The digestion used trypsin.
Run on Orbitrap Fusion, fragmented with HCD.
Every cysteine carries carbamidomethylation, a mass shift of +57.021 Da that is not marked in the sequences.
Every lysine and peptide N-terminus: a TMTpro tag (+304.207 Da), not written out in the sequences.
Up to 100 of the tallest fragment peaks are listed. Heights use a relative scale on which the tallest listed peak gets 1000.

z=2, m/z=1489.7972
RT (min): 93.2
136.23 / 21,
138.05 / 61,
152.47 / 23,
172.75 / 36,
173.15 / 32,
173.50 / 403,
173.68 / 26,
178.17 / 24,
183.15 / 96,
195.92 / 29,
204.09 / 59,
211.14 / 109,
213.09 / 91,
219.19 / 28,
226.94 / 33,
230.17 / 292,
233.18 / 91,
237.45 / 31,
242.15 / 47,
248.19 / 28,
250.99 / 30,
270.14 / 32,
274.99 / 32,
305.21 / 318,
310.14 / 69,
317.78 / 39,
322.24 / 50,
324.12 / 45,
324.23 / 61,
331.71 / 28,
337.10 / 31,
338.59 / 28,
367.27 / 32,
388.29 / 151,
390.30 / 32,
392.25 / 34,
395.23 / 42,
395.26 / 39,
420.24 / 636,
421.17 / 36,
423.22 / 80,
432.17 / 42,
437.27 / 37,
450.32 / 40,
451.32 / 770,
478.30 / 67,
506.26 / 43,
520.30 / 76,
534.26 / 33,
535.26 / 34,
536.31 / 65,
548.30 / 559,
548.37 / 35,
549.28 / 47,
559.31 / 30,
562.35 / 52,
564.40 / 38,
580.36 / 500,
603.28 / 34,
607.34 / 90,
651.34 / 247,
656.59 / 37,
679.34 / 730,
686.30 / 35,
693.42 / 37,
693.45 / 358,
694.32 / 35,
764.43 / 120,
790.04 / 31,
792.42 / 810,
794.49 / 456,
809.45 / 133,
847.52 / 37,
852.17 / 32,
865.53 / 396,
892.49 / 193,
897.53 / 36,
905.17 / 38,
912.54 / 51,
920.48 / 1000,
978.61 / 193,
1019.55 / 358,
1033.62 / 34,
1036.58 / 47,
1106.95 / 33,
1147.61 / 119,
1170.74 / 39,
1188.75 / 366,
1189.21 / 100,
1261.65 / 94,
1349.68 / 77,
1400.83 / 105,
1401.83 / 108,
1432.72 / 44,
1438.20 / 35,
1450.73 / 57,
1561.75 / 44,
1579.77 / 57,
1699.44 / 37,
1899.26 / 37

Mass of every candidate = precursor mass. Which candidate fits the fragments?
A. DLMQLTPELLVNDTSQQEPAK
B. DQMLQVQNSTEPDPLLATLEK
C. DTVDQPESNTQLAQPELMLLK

Choose B, DQMLQVQNSTEPDPLLATLEK. Matched b and y fragment ions: 3 for A, 16 for B and 3 for C.

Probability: 0.99
Identified fragments: 920.48 (b5), 792.42 (b4), 451.32 (y1), 679.34 (b3), 420.24 (b1), 548.30 (b2), 580.36 (y2), 794.49 (y4), 865.53 (y5), 1188.75 (y8), 693.45 (y3), 1019.55 (b6), 305.21 (intact tag), 651.34 (a3), 892.49 (a5), 978.61 (y6), 764.43 (a4), 1147.61 (b7), 211.14 (internal PL), 1401.83 (y10 M+1), 1400.83 (y10), 183.15 (internal PL-CO), 1261.65 (b8), 213.09 (internal PD), 607.34 (internal PDPLLA), 423.22 (internal PDPL), 520.30 (a2), 310.14 (internal PDP), 536.31 (internal PDPLL), 324.23 (internal PLL), 562.35 (y2-H2O), 242.15 (internal LQ), 1561.75 (b11-NH3), 432.17 (internal NSTE), 1170.74 (y8-H2O), 395.26 (internal PLLA), 847.52 (y5-H2O), 392.25 (a1)